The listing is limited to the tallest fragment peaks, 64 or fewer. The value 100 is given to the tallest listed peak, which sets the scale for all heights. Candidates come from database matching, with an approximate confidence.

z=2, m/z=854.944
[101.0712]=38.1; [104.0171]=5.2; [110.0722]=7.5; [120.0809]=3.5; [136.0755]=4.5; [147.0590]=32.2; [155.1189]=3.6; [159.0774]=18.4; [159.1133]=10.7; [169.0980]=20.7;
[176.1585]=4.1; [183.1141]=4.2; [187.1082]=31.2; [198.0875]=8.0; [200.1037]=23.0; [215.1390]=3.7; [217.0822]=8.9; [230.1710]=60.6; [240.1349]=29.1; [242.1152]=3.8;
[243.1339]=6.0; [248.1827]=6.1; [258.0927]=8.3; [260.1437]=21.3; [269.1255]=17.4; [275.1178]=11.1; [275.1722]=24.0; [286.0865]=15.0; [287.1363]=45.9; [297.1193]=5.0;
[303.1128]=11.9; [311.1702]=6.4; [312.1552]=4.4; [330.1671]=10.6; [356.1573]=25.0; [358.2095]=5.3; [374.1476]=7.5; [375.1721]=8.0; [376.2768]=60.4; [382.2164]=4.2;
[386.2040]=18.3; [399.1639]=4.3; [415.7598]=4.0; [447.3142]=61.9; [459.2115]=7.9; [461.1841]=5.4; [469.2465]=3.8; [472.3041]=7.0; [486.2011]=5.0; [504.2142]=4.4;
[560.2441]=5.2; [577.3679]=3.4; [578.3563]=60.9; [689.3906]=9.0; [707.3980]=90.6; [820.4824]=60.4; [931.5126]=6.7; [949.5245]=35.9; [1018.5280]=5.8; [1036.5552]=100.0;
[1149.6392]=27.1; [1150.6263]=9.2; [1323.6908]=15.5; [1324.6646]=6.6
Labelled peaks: 101.0712 [Imm-Q], 159.0774 [int SA], 159.1133 [a2], 169.0980 [b2-18], 187.1082 [b2], 200.1037 [int AQ], 215.1390 [int EI-28], 217.0822 [int SE], 230.1710 [tag ion], 240.1349 [b3-18], 243.1339 [int EI], 269.1255 [int SAQ-18], 275.1178 [int QC(pam)-28], 287.1363 [int SAQ], 303.1128 [int QC(pam)], 312.1552 [int LSE-18], 330.1671 [int LSE], 358.2095 [a4], 374.1476 [int AQC(pam)], 375.1721 [int C(pam)LS], 376.2768 [y1], 386.2040 [b4], 447.3142 [y2], 459.2115 [int SEIE], 461.1841 [int SAQC(pam)], 504.2142 [int C(pam)LSE], 578.3563 [y3], 689.3906 [y4-18], 707.3980 [y4], 820.4824 [y5], 931.5126 [y6-18], 949.5245 [y6], 1036.5552 [y7], 1149.6392 [y8], 1323.6908 [y9]
Peptide matches:
  VSAQC(pam)LSEIEMAK(tmt): 0.99
Modified residues: propionamide on C5 and a TMT 6/10/11-plex tag on K13 | Share of listed intensity explained: 79% | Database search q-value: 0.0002

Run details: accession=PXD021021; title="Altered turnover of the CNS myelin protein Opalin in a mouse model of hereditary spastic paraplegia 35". Origin (species): Mus musculus. Experimental condition: material: brain myelin; mixed conditions: wild type and FA2H knockout at 6, 13 and 17 months. Digested with trypsin. The mass spectrometer used for acquisition was LTQ Orbitrap Velos. Charge deconvolution was applied to those fragments whose charge was readable.